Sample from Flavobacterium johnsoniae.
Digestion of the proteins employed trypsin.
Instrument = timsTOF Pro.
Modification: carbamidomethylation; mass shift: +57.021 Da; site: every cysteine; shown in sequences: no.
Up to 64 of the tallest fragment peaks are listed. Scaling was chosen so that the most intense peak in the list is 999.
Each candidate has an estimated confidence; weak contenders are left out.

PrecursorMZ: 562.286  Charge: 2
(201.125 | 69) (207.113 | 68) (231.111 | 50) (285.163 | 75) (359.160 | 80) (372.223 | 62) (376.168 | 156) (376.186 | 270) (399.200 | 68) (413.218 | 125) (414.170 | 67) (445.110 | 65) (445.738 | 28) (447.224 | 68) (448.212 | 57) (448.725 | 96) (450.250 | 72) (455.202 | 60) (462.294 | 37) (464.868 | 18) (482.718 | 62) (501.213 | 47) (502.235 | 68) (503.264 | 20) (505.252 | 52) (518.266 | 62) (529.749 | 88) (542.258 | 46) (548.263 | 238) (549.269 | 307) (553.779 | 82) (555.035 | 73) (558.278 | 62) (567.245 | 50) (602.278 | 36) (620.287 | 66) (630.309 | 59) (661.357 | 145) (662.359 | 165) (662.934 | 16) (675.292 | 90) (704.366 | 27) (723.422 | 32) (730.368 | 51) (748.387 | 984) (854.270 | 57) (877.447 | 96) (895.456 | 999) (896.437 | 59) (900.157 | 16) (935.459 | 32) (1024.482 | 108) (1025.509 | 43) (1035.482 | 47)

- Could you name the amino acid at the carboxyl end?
  Lysine (K)

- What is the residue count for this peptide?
  Length: 10 residues.

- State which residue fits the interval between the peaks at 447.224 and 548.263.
  The two peaks differ by 101.039; this matches threonine (T), residue mass 101.048.

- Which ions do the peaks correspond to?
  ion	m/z
y4	447.224
y5	548.263
y6	661.357
y8	895.456
y9	1024.482
b3	376.186
b7	748.387
y3-NH3	359.160
y8-H2O	877.447
b7-H2O	730.368
a2	201.125
precursor-NH3²⁺	553.779

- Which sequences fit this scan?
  {"VEFSITANDK": "confident, 99%"}